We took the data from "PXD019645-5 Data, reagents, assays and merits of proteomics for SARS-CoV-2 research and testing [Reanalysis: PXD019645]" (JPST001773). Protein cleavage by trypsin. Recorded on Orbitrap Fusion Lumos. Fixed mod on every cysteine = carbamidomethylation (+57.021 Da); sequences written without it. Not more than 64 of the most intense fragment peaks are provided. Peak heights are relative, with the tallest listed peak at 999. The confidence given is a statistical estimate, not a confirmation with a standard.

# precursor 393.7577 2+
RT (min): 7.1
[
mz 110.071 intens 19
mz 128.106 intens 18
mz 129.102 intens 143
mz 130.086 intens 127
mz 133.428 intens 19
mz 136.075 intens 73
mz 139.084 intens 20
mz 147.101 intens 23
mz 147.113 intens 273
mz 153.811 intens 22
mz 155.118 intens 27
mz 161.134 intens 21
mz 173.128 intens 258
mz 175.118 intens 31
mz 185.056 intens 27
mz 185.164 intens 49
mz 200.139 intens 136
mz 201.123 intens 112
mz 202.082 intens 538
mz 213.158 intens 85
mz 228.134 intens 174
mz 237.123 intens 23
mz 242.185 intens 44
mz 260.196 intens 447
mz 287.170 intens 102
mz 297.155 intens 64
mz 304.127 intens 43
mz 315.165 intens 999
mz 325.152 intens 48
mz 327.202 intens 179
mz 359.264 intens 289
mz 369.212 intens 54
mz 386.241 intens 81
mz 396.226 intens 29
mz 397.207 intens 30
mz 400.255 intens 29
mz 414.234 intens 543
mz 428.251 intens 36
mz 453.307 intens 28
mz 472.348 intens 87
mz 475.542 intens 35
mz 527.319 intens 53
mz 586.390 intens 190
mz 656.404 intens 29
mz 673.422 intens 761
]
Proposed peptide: LSNIVLK
How sure: 50%
Also possible: ISNIVIK (prob. 50%)
Peak labels for the leading candidate:
* 315.165 = b3
* 673.422 = y6
* 414.234 = int(SNIV)
* 202.082 = int(SN)
* 260.196 = y2
* 359.264 = y3
* 147.113 = y1
* 173.128 = a2
* 586.390 = y5
* 327.202 = int(NIV)
* 228.134 = int(NI)
* 129.102 = y1-18
* 200.139 = int(NI-28)
* 130.086 = y1-17
* 201.123 = b2
* 287.170 = a3
* 472.348 = y4
* 213.158 = int(IV)
* 297.155 = b3-18
* 527.319 = b5
* 185.164 = int(IV-28)
* 242.185 = y2-18
* 428.251 = b4
* 400.255 = a4